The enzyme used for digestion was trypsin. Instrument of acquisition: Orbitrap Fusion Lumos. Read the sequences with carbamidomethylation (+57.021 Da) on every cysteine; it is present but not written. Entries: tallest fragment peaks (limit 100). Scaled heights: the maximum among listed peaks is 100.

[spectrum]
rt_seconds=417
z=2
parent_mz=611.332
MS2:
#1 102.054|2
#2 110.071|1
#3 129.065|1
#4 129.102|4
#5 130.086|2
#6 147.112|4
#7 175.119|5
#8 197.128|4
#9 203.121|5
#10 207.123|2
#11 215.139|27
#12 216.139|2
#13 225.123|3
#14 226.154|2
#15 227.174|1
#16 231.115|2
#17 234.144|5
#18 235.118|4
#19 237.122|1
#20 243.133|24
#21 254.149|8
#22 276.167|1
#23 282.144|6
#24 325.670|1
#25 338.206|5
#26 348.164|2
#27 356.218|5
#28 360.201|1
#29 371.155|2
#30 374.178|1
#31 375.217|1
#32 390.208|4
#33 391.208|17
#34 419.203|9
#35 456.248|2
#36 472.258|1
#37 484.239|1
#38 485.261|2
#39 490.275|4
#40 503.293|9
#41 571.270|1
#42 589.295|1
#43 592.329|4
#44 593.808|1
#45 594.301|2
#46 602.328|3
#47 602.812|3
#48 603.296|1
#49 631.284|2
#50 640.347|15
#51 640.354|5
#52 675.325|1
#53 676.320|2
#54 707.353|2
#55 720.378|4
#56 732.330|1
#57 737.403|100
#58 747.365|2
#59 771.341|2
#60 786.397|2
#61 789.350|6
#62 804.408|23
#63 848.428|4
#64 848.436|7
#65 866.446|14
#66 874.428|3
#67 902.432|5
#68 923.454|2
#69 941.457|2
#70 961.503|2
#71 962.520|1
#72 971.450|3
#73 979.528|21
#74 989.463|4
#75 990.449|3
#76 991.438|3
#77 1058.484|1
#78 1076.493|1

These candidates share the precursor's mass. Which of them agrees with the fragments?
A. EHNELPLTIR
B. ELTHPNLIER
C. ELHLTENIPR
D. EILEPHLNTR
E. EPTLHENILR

Option D. Ion matches (b and y): 1 for A, 4 for B, 5 for C, 12 for D and 1 for E.

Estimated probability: 99%
Peak identities:
102.05 a1
110.07 imm(H)
175.12 y1
207.12 int(PH-CO)
215.14 a2
225.12 b2-H2O
227.17 int(IL)
235.12 int(PH)
243.13 b2
276.17 y2
338.21 b3-H2O
356.22 b3
360.20 y6-H2O++
390.21 y3
485.26 b4
490.28 y8++
503.29 y4
602.33 prec-H2O++
602.81 prec-NH3++
640.35 y5
720.38 y6-NH3
737.40 y6
848.44 y7-H2O
866.45 y7
979.53 y8